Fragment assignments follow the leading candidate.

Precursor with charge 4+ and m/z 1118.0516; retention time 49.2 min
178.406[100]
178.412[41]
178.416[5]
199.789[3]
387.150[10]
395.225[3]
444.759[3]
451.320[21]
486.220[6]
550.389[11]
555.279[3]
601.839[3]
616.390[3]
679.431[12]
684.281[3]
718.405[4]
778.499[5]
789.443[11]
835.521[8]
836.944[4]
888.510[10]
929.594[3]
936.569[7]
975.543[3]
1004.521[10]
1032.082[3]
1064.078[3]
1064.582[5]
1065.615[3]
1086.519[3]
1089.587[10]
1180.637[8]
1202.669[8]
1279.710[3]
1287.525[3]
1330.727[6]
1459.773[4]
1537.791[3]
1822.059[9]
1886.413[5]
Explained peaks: 451.320 = y1+ +K[TMTpro], 550.389 = y2+ +V, 679.431 = y3+ +E, 778.499 = y4+ +V, 835.521 = y5+ +G, 936.569 = y6+ +T, 1065.615 = y7+ +E, 1180.637 = y8+ +D, 1279.710 = y9+ +V, 1537.791 = y11+ +EE, 718.405 = b4+, 789.443 = b5+ +A, 888.510 = b6+ +V, 975.543 = b7+ +S, 1089.587 = b8+ +N, 1202.669 = b9+ +I, 1330.727 = b10+ +Q, 1459.773 = b11+ +E, 387.150 = internal QEE, 486.220 = internal VQEE, 555.279 = internal PTVQE
Rank 1: [TMTpro]-VQGEAVSNIQENTQTPTVQEESEEEEVDETGVEVK[TMTpro] - near certain, 99%
Elemental formula: C174[13C]14H304N44[15N]4O76
Calculated mass: 4468.1750 Da
Precursor mass error: +0.5 ppm
Intensity explained: 43%
Species: Homo sapiens
Observed mass: 4468.177 Da
Order not shown by the fragments: V1-E4, N12-E24

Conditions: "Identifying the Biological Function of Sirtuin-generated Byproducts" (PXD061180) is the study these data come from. Origin (species): Homo sapiens. Conditions of this sample: strain: HCT116; material: cell lysate; extract: soluble fraction after 48-58 °C heat gradient; multiplexed treatments: water control, O-acetyl-ADP-ribose, ADP-ribose, nicotinamide, NAD, AMP (1 mM each). Protein cleavage by trypsin. MS2 spectra: HCD, acquired on Orbitrap Fusion Lumos.